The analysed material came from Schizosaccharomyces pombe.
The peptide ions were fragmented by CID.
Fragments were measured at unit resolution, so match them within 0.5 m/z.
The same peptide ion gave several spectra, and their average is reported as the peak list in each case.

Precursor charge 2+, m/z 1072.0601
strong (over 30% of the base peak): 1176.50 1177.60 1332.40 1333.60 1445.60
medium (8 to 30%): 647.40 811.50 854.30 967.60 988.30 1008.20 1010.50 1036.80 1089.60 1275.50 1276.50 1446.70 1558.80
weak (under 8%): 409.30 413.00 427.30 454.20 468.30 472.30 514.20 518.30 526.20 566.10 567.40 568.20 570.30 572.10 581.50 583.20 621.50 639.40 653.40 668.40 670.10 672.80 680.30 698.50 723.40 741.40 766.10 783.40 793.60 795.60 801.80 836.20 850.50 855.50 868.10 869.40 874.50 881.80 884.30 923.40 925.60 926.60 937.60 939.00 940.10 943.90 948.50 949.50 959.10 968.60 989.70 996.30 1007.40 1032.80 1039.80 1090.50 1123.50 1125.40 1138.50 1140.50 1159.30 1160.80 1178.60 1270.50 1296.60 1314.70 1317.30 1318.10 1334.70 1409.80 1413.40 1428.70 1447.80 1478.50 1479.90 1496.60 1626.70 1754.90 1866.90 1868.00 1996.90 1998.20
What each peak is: b5 at 514.20 | y4 at 518.30 | y5 at 647.40 | b7-H2O at 680.30 | b7 at 698.50 | a8 at 783.40 | b8 at 811.50 | b9-H2O at 850.50 | y7 at 874.50 | b10-H2O at 949.50 | b10 at 967.60 | b10 isotope at 968.60 | y8 at 988.30 | y9 at 1089.60 | y9 isotope at 1090.50 | y10 at 1176.50 | y10 isotope at 1177.60 | y11 at 1275.50 | y11 isotope at 1276.50 | y12-H2O at 1314.70 | y12 at 1332.40 | y12 isotope at 1333.60 | y13-NH3 at 1428.70 | y13 at 1445.60 | y13 isotope at 1446.70 | y14 at 1558.80 | b17 at 1754.90 | b19 at 1996.90
Best match: ILGDDAIIGVSTNNIEEIEK 99%
Modifications: none
Matched intensity: 63%
Bond coverage: 13 of 19